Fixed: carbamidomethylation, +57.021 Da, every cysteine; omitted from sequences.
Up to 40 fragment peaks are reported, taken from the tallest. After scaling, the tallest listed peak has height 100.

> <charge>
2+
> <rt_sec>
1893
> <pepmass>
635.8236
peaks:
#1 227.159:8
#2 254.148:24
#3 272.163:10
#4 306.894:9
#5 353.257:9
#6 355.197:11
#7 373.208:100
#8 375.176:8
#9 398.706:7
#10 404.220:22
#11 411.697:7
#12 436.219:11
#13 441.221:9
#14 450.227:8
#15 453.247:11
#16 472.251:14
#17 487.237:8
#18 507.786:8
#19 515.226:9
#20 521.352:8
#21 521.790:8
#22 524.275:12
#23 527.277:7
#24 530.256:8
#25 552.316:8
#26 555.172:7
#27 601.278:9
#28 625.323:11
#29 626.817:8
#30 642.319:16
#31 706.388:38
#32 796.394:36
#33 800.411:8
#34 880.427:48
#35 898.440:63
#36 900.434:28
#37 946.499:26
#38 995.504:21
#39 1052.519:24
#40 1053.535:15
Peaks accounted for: y4 (373.208), b4 (453.247), b5 +A (524.275), b8 +LCT (898.440), b9 +P (995.504), b10 +G (1052.519), y4-H2O (355.197), y8-H2O (800.411), b4-NH3 (436.219), b8-H2O (880.427), precursor-H2O²⁺ (626.817), int. PGV (254.148)
First choice: QQPVALCTPGVT
Probability: 0.70

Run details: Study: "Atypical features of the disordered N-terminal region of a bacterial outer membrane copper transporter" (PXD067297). The sample under study is from Caulobacter vibrioides NA1000. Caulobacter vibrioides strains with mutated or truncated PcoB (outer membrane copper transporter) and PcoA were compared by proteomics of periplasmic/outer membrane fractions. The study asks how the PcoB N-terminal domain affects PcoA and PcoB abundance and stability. Conditions of this sample: strain: NA1000; medium: PYE. The enzyme used for digestion was trypsin. Instrument of acquisition: timsTOF Pro.